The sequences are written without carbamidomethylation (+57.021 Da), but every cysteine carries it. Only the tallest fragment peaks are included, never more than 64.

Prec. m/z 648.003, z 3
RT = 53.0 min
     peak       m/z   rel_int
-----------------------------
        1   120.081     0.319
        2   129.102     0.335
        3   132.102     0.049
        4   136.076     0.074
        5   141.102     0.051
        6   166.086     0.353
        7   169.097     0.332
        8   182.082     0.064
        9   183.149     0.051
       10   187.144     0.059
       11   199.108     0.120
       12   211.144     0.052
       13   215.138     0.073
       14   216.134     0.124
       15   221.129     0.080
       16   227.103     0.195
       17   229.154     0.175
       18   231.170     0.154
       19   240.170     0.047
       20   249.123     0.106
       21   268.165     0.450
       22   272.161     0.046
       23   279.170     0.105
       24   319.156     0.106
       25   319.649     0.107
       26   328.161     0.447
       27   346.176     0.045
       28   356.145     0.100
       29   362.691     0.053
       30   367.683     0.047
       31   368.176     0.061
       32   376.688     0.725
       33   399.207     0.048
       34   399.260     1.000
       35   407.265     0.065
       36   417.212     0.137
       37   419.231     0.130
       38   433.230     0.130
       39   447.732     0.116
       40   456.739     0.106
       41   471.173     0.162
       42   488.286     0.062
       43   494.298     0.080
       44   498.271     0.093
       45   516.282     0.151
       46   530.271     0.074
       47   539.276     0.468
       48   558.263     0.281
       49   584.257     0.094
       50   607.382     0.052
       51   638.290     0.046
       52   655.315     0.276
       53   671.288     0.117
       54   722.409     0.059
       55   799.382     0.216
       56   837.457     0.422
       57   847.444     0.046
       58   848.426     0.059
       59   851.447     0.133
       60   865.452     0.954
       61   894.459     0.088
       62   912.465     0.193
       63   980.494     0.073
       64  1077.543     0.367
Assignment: QSRGEPPLPEEDLSKLF
P(correct): 0.99
Also possible: n/a
Modified residues: none
Chemical formula: C86H136N22O29
Theoretical neutral mass: 1940.9844 Da
Matched intensity: 60%
Cleavages seen: 12 of 16
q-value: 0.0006
Protein's organism: Homo sapiens
Precursor neutral mass: 1940.987 Da
Residues whose order the peaks leave open: Q1-E5
What each peak is:
- b8+, 865.452
- b7++, 376.688
- y9++, 539.276
- b6++, 328.161
- a8+, 837.457
- y9+, 1077.543
- y1+, 166.086
- Imm-F, 120.081
- b5+, 558.263
- b6+, 655.315
- int. EP, 227.103
- int. PEED, 471.173
- y7+, 851.447
- b8++, 433.230
- int. SK, 216.134
- int. EP-CO, 199.108
- int. PEEDLS, 671.288
- b6-NH3++, 319.649
- b6-H2O++, 319.156
- y2+, 279.170
- int. PEE, 356.145
- int. PEEDL, 584.257
- y4+, 494.298
- y9-H2O++, 530.271
- y8+, 980.494
- y3+, 407.265
- b7-NH3++, 368.176
- y6+, 722.409
- b8-NH3+, 848.426
- int. PL, 211.144
- y5+, 607.382
- int. PL-CO, 183.149
- b7-H2O++, 367.683
- b8-H2O+, 847.444
- b6-NH3+, 638.290

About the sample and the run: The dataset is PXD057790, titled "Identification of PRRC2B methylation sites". The sample is from Homo sapiens. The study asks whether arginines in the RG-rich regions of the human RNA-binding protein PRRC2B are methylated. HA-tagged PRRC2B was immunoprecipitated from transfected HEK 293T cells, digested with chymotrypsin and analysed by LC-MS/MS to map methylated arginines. Sample conditions: strain: HEK 293T; extract: chymotrypsin digest. Enzyme: chymotrypsin. Fragmentation by HCD; spectra measured on Q Exactive.